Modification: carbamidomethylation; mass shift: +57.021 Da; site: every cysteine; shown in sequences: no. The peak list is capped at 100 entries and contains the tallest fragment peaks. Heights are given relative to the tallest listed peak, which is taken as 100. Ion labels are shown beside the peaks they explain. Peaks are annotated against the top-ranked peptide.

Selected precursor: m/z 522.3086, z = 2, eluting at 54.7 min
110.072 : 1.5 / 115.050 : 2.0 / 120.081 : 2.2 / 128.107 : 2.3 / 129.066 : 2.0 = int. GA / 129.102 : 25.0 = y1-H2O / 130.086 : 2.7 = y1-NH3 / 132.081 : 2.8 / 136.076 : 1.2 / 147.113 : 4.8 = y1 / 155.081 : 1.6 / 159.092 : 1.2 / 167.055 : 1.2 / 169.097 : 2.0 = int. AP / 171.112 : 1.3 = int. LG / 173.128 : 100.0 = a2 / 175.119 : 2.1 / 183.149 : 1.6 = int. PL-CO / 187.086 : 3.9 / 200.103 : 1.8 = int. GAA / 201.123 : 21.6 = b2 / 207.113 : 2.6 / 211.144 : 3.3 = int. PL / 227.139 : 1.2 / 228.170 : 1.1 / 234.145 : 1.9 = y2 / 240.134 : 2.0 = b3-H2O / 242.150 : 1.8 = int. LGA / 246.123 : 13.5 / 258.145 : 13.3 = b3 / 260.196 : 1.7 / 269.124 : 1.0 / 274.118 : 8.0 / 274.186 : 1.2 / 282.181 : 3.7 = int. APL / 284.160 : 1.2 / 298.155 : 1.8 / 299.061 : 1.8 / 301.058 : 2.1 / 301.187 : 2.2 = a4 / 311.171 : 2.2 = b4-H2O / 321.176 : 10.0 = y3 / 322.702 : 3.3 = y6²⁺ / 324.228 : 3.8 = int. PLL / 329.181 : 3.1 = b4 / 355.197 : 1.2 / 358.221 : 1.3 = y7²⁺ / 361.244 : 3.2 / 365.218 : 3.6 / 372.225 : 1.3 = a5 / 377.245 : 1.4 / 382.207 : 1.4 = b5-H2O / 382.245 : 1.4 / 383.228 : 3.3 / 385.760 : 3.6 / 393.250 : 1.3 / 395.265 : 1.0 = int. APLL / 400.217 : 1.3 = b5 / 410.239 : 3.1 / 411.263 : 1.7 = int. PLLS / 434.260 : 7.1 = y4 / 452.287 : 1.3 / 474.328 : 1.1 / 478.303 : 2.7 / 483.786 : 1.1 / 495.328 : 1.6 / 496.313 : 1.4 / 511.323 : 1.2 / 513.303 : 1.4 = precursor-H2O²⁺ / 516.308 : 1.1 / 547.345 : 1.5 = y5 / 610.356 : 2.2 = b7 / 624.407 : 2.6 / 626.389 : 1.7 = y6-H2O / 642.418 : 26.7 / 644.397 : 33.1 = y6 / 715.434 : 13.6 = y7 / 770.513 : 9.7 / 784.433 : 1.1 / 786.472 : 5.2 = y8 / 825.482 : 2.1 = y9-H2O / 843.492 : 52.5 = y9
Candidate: SLGAAPLLSSK
Chance of being right: 0.99
Monoisotopic mass: 1042.6023 Da
Precursor error: +0.4 ppm
Backbone bonds with an ion: 9 of 10
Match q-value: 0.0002
Protein: mitochondrial processing peptidase (A0A0F7SIP6)
Residues whose order the peaks leave open: S1-L2

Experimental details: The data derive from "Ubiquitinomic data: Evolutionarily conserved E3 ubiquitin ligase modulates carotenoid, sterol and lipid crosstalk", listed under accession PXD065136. Material from Phaffia rhodozyma was analysed. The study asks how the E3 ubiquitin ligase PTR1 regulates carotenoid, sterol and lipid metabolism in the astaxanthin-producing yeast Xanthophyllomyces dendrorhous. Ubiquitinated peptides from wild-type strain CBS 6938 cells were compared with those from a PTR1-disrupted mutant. Recorded for this sample: strain: CBS 6938; material: cells; time: 12 h culture; extract: K-ε-GG ubiquitin remnant peptide enrichment. Proteolysis was carried out with trypsin. MS instrument: Q Exactive HF-X | fragmentation: HCD.